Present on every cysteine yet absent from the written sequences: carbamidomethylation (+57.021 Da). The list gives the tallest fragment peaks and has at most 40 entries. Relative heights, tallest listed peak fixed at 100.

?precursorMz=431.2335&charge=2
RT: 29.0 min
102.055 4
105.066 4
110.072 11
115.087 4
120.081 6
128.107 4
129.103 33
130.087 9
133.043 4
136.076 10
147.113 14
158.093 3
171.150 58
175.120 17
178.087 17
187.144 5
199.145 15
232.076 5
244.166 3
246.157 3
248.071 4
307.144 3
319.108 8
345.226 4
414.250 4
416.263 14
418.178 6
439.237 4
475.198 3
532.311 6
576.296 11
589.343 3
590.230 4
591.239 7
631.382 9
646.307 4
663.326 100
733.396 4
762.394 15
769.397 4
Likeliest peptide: VVSCAVAR - 0.99
Mods: only the fixed ones | Molecular formula: C35H64N12O11S | Mass error: -1.6 ppm | Intensity explained: 60% | Backbone bonds with an ion: 7 of 7 | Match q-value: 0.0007 | Measured neutral mass: 860.452 Da
Annotation:
| m/z | ion |
|---|---|
| 175.120 | y1 +R |
| 246.157 | y2 +A |
| 345.226 | y3 +V |
| 416.263 | y4 +A |
| 576.296 | y5 +C |
| 663.326 | y6 +S |
| 762.394 | y7 +V |
| 199.145 | b2 +VV |
| 158.093 | y1-NH3 |
| 171.150 | a2 |
| 232.076 | int(CA) |
| 248.071 | int(SC) |
| 319.108 | int(SCA) |
| 418.178 | int(VSCA) |
| 133.043 | Imm-C(cam) |

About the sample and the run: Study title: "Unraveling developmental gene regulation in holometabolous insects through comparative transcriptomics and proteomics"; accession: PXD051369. Sample species: Bombyx mori. Sample details: material: whole animal; time: pupa, day 3 post-pupation; stage: pupa. Enzymatic digestion was performed using trypsin. Mass spectrometer Orbitrap Exploris 480, fragmentation HCD.